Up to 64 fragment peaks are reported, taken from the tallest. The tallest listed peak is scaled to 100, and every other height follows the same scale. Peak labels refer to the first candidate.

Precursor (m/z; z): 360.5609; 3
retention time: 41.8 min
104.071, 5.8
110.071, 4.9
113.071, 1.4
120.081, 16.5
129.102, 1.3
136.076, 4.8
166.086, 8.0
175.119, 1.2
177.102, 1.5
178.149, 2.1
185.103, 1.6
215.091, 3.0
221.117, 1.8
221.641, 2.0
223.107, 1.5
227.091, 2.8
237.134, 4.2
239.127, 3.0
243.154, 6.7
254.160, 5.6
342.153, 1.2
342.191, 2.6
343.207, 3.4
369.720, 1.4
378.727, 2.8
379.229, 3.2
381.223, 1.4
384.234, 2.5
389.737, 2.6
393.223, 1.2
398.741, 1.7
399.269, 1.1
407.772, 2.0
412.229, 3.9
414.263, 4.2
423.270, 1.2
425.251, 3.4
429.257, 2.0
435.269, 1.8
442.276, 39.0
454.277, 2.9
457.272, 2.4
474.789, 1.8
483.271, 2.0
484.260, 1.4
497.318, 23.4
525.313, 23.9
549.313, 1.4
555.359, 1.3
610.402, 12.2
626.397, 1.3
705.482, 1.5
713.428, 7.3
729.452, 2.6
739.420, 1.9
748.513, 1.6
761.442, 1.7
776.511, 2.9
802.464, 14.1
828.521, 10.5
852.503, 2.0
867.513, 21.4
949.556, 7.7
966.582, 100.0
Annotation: 966.58 y_9 | 442.28 y_4 | 525.31 b_5 | 497.32 a_5 | 949.56 y_9-NH3 | 713.43 y_7 | 254.16 int(PR) | 412.23 int(PRSA) | 425.25 y_4-NH3 | 454.28 b_4 | 221.64 y_4++ | 852.50 y_8-NH3 | 435.27 y_8++ | 474.79 y_9-H2O++ | 555.36 y_5 | 626.40 y_6 | 175.12 b_3-H2O++
Potential peptides:
#1 LPRSALPRAV | 99%
PTMs: none
Formula: C48H86N16O12
Explained intensity: 56%
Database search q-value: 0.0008
Residues whose order the peaks leave open: P7-V10

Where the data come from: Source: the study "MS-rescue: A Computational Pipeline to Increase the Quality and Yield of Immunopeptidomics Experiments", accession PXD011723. The sample was sourced from Homo sapiens. Immunopeptidomics of the Jurkat T-cell leukemia line, in which HLA class I peptides were isolated after cell lysis with different detergents at concentrations above or below their critical micelle concentration. The data serve to test a computational pipeline that refines peptide-spectrum assignment using the HLA allele binding specificities of the cell line. Detergent lysis, W6/32 anti-HLA class I immunoprecipitation, acid elution, reversed-phase prefractionation pooled into two fractions (odd/even), nano-UPLC-MS/MS on Orbitrap Fusion Lumos, unspecific cleavage, label-free. Measurement was carried out with no protease digestion. Measured on Orbitrap Fusion Lumos.